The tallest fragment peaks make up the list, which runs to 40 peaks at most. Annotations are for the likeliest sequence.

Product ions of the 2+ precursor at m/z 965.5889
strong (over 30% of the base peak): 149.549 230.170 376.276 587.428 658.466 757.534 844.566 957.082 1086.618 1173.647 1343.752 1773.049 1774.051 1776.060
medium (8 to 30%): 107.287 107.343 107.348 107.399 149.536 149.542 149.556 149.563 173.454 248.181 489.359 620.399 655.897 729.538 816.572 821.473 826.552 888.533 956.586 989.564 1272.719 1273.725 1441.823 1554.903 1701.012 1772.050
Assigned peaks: 376.276: y1 | 489.359: y2 | 620.399: y3 | 821.473: y5 | 989.564: y7 | 1086.618: y8 | 1173.647: y9 | 1272.719: y10 | 1343.752: y11 | 587.428: b1 | 658.466: b2 | 757.534: b3 | 844.566: b4 | 655.897: b9^2+ | 1441.823: b10 | 1554.903: b11 | 826.552: b4-18 | 729.538: a3 | 816.572: a4 | 956.586: p-18^2+ | 957.082: p-17^2+ | 230.170: tag ion | 1273.725: y10 M+1
Interpretation: (tmt)-K(tmt)AVSPPASNMLK(tmt)
Probability: 99%
Alternative assignments: nothing close
Modified residues: a TMT 6/10/11-plex tag on the N-terminus, a TMT 6/10/11-plex tag on K1 and a TMT 6/10/11-plex tag on K12 | Calculated monoisotopic mass: 1929.1690 Da | Precursor error: -3.0 ppm | Intensity explained: 62% | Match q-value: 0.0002 | Protein match: Cysteine-rich secretory protein 2 (CRISP2, P16562) | Protein's organism: Homo sapiens

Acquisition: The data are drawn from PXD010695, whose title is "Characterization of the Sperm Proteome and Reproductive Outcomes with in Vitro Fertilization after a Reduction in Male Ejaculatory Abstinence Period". The sample was prepared from Homo sapiens. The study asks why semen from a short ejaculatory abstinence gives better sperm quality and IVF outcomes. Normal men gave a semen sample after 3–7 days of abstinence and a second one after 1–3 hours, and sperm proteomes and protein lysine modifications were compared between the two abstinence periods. Experimental condition: material: sperm from semen; clinical group: normal. Digestion of the proteins employed trypsin. These are HCD spectra acquired on Orbitrap Fusion.